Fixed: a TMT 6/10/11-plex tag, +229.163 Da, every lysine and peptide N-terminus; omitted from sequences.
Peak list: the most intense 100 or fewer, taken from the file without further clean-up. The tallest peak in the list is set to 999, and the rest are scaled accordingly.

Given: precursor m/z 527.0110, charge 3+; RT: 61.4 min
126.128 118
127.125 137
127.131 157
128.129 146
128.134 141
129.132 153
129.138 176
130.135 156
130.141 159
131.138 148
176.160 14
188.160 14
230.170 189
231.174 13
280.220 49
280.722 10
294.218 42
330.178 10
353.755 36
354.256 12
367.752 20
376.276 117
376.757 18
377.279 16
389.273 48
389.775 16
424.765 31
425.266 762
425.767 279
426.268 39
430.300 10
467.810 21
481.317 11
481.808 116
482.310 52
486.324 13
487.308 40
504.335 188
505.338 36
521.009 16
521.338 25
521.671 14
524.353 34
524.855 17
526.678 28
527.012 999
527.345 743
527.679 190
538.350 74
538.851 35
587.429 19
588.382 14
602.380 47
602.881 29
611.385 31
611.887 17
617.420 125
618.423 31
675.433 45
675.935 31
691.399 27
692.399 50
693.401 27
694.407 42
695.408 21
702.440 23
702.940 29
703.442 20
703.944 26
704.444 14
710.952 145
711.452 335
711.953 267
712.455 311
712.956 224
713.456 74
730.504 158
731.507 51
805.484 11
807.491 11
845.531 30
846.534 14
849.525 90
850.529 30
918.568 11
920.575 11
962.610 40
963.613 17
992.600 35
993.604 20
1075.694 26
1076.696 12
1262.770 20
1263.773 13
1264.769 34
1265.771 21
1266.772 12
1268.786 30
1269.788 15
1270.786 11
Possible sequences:
1) KFDIIQK (very strong, 99%)
Mods: only the fixed ones | Precursor error: -0.1 ppm | Backbone bonds with an ion: 6 of 6 | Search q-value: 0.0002 | Observed mass: 1578.011 Da
Marked peaks: p³⁺ (527.012); b3²⁺ (425.266); p³⁺ isotope (527.345); b3²⁺ isotope (425.767); p³⁺ 2nd isotope (527.679); tag ion (230.170); y2 (504.335); reporter ion (129.138); reporter ion (130.141); y4 (730.504); reporter ion (127.131); reporter ion (130.135); reporter ion (129.132); reporter ion (131.138); reporter ion (128.129); reporter ion (128.134); reporter ion (127.125); y3 (617.420); reporter ion (126.128); y1 (376.276); b4²⁺ (481.808); b3 (849.525); b5²⁺ (538.350); b4²⁺ isotope (482.310); y4 isotope (731.507); b6²⁺ (602.380); b1²⁺ (294.218); y2-NH3 (487.308); b4 (962.610); b3²⁺ 2nd isotope (426.268); y2 isotope (505.338); b5²⁺ isotope (538.851); y6 (992.600); y3 isotope (618.423); b3 isotope (850.529); y5 (845.531); b6²⁺ isotope (602.881); b5 (1075.694); p-NH3³⁺ (521.338); b2²⁺ (367.752); y6 isotope (993.604); b1 (587.429); b4 isotope (963.613); y1 isotope (377.279); p-H2O³⁺ (521.009); p-NH3³⁺ isotope (521.671); y5 isotope (846.534); tag ion isotope (231.174); y2-H2O (486.324); b5 isotope (1076.696)

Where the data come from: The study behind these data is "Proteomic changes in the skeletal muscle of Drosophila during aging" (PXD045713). Source organism: Drosophila melanogaster. Proteins were subjected to digestion with trypsin. Data were collected with HCD fragmentation on Orbitrap Fusion.